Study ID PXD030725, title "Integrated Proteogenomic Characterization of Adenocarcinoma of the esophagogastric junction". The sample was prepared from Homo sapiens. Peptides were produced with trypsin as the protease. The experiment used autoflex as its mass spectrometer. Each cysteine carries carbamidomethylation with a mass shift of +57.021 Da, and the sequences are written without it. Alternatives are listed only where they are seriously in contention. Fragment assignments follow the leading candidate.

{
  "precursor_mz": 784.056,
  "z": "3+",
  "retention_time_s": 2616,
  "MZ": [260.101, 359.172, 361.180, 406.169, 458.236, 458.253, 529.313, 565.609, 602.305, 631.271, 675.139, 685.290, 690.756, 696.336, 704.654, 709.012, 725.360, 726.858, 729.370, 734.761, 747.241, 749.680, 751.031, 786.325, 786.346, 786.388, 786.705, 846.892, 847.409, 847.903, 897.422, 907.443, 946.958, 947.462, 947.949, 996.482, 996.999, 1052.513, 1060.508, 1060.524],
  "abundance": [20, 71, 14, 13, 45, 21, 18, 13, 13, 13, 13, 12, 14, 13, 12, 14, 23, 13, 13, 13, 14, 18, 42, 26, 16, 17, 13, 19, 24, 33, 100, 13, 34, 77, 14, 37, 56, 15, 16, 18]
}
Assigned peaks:
ion	m/z
y13^2+	725.360
y15^2+	846.892
y16^2+	897.422
y17^2+	946.958
y18^2+	996.482
y19^2+	1060.524
y20^3+	751.031
b3	359.172
b4	458.236
y17^2+ M+1	947.462
Proposed sequence: VMQVVTQDGTGALHTTYLQCK [fairly confident, 90%]
PTMs: only the fixed ones | Chemical formula: C100H164N28O33S2 | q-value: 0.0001 | Specificity: one end was not made by the enzyme | Order taken from the database: Q7-D8, G9-K21